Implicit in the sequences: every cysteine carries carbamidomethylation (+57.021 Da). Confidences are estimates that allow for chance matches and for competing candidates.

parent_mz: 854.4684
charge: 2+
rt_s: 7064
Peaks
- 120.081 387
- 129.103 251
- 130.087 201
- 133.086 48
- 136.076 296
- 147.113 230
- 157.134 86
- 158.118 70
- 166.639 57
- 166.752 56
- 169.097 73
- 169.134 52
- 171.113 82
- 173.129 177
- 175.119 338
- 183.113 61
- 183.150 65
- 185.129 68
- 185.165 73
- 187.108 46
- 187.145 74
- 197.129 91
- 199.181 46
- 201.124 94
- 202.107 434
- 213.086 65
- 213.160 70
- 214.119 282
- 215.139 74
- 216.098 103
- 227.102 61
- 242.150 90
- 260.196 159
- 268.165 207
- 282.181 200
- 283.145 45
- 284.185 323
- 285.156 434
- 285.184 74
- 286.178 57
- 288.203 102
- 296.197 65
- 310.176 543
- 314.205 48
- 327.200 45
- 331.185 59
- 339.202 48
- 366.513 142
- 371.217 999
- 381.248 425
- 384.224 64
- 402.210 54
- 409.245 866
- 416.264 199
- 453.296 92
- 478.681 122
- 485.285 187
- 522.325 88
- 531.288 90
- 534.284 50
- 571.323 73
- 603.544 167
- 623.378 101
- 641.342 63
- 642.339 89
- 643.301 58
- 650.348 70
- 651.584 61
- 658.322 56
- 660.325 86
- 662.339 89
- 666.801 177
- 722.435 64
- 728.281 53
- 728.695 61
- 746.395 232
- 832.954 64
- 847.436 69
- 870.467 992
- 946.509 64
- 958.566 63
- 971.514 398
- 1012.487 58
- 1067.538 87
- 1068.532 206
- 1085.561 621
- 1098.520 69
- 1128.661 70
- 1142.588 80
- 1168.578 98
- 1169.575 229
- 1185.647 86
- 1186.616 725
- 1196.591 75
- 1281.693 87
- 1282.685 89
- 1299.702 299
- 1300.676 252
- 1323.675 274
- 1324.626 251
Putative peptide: [Gln->pyro-Glu]-QVVVLTNTPLEDQLR
Estimated confidence: 99%
Mods: cyclisation to pyroglutamate on the N-terminus
Error: +1.1 ppm
Share of listed intensity explained: 46%
Measured neutral mass: 1706.922 Da
Order not fixed by the main ion series: Q1-V3, P9-L10
Assignments: 175.119 is y1; 183.113 is a2; 185.165 is internal-VL-CO; 187.145 is internal-LT-CO; 197.129 is internal-LT-H2O; 213.160 is internal-VL; 215.139 is internal-LT; 216.098 is internal-TN; 242.150 is internal-QL; 282.181 is a3; 288.203 is y2; 296.197 is internal-VLT-H2O; 310.176 is b3; 314.205 is internal-VLT; 381.248 is a4; 409.245 is b4; 416.264 is y3; 522.325 is b5; 531.288 is y4; 534.284 is y9-H2O(2+); 623.378 is b6; 641.342 is y11-H2O(2+); 643.301 is y5-NH3; 650.348 is y11(2+); 660.325 is y5; 870.467 is y7; 971.514 is y8; 1067.538 is y9-H2O; 1068.532 is y9-NH3; 1085.561 is y9; 1169.575 is y10-NH3; 1186.616 is y10; 1281.693 is y11-H2O; 1282.685 is y11-H2O isotope; 1299.702 is y11

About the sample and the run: Taxonomy: Homo sapiens. The sample: run type: fraction series; strain: HEK293; material: cells; dose: 25 µg peptide; fraction: 02. Fragmentation = HCD.